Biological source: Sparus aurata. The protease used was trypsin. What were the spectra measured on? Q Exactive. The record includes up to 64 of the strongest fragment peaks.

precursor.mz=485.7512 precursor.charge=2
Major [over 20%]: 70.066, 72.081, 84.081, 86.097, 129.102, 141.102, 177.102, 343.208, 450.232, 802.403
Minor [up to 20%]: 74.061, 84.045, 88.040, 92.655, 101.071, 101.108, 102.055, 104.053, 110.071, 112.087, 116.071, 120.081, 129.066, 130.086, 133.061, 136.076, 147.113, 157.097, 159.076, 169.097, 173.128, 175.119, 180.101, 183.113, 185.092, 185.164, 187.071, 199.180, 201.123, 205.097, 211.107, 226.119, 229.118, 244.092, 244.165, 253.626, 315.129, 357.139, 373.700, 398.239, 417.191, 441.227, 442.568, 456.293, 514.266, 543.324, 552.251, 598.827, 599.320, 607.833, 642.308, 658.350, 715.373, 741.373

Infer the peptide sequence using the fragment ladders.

Neutral precursor mass: 969.488 Da, from m/z 485.7512 at charge 2+.

y ladder, read from the C-terminal end, beginning with water plus a proton (19.018):
y1 175.119: +156.101 = R
y3 343.208: +168.089 = tentatively A + P, order unknown
y4 456.293: +113.085 = L/I
y5 543.324: +87.031 = S
y6 658.350: +115.026 = D
y7 715.373: +57.023 = G
y8 802.403: +87.030 = S
Between the last y ion and the whole peptide (MH+): 168.09 = tentatively A + P, order unknown

These steps get as far as <168.09>SGDSL<168.089>R, leaving the gaps open. Each L may be isoleucine.

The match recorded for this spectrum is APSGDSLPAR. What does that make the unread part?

Gap 168.09 -> AP (168.090)
Gap 168.089 -> PA (168.090)
Its calculated mass is 969.488 Da, and the precursor gives 969.488.

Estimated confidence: 99%
Fragment ions: 175.119 y1+, 343.208 y3+, 456.293 y4+, 543.324 y5+, 658.350 y6+, 715.373 y7+, 802.403 y8+, 450.232 y9++, 169.097 b2+, 441.227 y9-H2O++, 141.102 a2+, 157.097 PS-CO internal, 173.128 SL-CO internal, 183.113 SL-H2O internal, 185.092 PS internal, 201.123 SL internal, 357.139 PSGD internal, 70.066 imm. P, 86.097 imm. L/I, 88.040 imm. D, 112.087 imm. R-NH3